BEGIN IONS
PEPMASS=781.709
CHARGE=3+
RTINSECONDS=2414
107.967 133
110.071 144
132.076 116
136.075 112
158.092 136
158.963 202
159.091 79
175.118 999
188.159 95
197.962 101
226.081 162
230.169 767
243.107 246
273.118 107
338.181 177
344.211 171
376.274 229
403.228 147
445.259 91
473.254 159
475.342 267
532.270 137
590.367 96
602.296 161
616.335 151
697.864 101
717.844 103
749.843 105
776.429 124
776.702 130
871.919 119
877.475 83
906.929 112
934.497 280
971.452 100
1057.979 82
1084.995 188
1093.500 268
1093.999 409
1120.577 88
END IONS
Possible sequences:
  [TMT6plex]-NEEASNK[TMT6plex]YC[Carbamidomethyl]QEELDR, probability 0.99
Modified residues: a TMT 6/10/11-plex tag on the N-terminus, a TMT 6/10/11-plex tag on K7 and carbamidomethylation on C9; Calculated monoisotopic mass: 2342.1214 Da; Matched intensity: 43%; Backbone bonds with an ion: 8 of 14; Order not fixed by the main ion series: A4-K7, C9-E11, L13-D14
Annotation: 175.118 -> y1, 403.228 -> y3, 532.270 -> y4, 344.211 -> b1, 473.254 -> b2, 602.296 -> b3, 616.335 -> b7^2, 697.864 -> b8^2, 158.092 -> y1-NH3, 273.118 -> y2-NH3, 445.259 -> a2, 136.075 -> imm Y, 230.169 -> tag ion

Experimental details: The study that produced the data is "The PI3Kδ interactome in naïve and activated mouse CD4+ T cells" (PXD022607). Sample: Mus musculus. Streptavidin pull-down of p110δ-AviTag or control from lysates; in-gel trypsin digestion; TMT10plex labelling; high-pH reversed-phase fractionation; nLC-MS/MS on Q Exactive Plus with HCD. The proteins had been digested by trypsin. Precursors were fragmented using HCD; instrument: Q Exactive Plus.